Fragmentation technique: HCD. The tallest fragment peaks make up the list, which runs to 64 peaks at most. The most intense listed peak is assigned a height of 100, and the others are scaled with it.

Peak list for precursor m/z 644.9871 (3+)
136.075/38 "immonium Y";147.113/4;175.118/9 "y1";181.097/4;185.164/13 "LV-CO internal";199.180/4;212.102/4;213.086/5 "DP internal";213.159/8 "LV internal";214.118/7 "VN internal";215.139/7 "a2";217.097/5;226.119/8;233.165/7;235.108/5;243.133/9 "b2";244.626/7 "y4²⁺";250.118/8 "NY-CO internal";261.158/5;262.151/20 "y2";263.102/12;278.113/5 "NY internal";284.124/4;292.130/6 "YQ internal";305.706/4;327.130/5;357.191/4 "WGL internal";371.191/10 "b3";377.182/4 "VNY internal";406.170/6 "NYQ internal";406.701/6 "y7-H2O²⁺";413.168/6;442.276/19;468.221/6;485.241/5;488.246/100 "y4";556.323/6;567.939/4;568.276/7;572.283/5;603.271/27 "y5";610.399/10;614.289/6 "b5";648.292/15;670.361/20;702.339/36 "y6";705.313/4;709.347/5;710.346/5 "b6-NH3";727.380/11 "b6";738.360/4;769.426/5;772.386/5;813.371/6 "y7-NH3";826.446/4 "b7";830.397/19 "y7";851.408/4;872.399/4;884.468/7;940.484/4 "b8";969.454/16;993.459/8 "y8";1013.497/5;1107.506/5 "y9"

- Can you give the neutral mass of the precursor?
  Neutral mass = 3 × (m/z − 1.00728) = 1931.939 Da.

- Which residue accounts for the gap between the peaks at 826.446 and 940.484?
  A residue mass of 114.043, that of asparagine (N), matches the observed gap of 114.038.

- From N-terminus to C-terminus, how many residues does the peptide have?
  Its length is 16 residues.

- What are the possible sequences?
  LEQWGLVNYQVDPESR
P(correct): 99%